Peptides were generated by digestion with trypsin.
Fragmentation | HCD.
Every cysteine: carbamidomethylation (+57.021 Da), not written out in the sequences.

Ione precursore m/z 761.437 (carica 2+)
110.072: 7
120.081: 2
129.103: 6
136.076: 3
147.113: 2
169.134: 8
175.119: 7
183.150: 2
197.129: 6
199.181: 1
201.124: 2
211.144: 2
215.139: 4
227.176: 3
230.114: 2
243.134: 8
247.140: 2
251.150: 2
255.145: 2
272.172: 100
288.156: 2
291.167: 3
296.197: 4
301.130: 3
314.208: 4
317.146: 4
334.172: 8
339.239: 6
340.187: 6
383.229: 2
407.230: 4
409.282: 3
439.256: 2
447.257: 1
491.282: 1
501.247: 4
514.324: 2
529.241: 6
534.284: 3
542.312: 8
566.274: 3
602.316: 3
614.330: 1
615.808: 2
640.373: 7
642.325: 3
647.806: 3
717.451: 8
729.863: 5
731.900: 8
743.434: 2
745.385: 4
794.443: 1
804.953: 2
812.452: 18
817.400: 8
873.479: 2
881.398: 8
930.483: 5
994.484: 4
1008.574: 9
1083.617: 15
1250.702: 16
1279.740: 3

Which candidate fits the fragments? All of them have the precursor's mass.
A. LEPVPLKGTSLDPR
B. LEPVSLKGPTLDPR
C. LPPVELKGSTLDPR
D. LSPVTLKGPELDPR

Answer: A
Matched b and y ions stand at 12 for A, 10 for B, 6 for C and 4 for D.

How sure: firm
Peaks accounted for:
int. PV-CO: 169.13
y1: 175.12
int. PL-CO: 183.15
int. PV: 197.13
int. SL: 201.12
int. PL: 211.14
a2: 215.14
b2: 243.13
y2-NH3: 255.15
y2: 272.17
int. PLK: 339.24
b3: 340.19
b4: 439.26
y10++: 542.31
y12++: 640.37
y7: 745.39
y8: 873.48
y10: 1083.62
b12: 1250.70
y12: 1279.74